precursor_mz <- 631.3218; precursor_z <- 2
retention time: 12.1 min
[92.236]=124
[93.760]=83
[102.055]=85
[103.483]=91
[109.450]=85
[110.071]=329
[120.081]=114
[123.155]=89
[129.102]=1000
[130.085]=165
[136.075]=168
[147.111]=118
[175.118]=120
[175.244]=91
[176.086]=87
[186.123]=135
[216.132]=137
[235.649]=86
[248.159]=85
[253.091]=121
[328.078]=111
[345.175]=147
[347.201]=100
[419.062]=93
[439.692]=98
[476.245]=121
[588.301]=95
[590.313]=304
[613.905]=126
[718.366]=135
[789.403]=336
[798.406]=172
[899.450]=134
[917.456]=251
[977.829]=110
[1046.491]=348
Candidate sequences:
1. SKEQAELEATR	very strong, 99%
Mods: none; Formula: C51H88N16O21; Calculated monoisotopic mass: 1260.6310 Da; Error: -1.5 ppm; Matched intensity: 32%; Cleavages seen: 7 of 10; From protein: Plectin (PLEC, A0A8I3N0L9); Position in protein: 2040-2050; Taxon: Canis lupus; Measured neutral mass: 1260.629 Da; Order taken from the database: S1-K2, E6-L7, A9-T10
Fragment assignments:
y1	175.118
y3	347.201
y4	476.245
y6	718.366
y7	789.403
y8	917.456
y9	1046.491
b2	216.132
b3	345.175
y8-H2O	899.450
E immonium	102.055

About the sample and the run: The sample analysed here came from Canis lupus familiaris. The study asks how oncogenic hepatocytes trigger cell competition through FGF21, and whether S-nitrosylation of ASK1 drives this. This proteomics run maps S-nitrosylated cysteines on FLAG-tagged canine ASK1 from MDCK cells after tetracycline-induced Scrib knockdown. Recorded for this sample: strain: MDCK; material: cells; genotype: FLAG-tagged ASK1 stable expression with tetracycline-inducible Scrib shRNA; extract: biotin switch, anti-FLAG immunoprecipitation of ASK1, trypsin digest. Enzyme used for proteolysis: trypsin. Instrument used: Q Exactive.